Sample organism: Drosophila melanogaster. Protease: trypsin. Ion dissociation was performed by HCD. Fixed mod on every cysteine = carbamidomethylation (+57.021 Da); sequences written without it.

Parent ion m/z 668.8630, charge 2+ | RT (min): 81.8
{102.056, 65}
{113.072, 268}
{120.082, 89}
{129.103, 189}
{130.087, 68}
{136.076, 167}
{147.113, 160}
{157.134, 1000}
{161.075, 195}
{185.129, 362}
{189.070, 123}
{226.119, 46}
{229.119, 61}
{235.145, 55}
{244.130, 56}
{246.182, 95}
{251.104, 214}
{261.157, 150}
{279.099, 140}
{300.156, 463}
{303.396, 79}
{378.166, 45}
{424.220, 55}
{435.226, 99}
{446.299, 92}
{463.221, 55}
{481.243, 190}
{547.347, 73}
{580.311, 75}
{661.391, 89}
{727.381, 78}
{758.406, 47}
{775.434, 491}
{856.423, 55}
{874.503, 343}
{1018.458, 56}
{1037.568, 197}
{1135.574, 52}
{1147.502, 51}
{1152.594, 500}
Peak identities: y1+ 147.113; y2+ 246.182; y4+ 446.299; y5+ 547.347; y6+ 661.391; y7+ 775.434; y8+ 874.503; y9+ 1037.568; y10+ 1152.594; b2+ 185.129; b3+ 300.156; b4+ 463.221; y1-H2O+ 129.103; y1-NH3+ 130.087; y7-NH3+ 758.406; y10-NH3+ 1135.574; a2+ 157.134; a4+ 435.226; internal ID 229.119; internal DY-CO 251.104; internal DY 279.099; internal DYV 378.166; immonium Y 136.076
Top hit: AIDYVNNTSIVK (confidence 99%)
Mods: none
Molecular formula: C59H97N15O20
Monoisotopic mass: 1335.7034 Da
Explained intensity: 75%
Bond coverage: 9 of 11
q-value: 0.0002
Species: Drosophila melanogaster
Peptide ends: one end was not made by the enzyme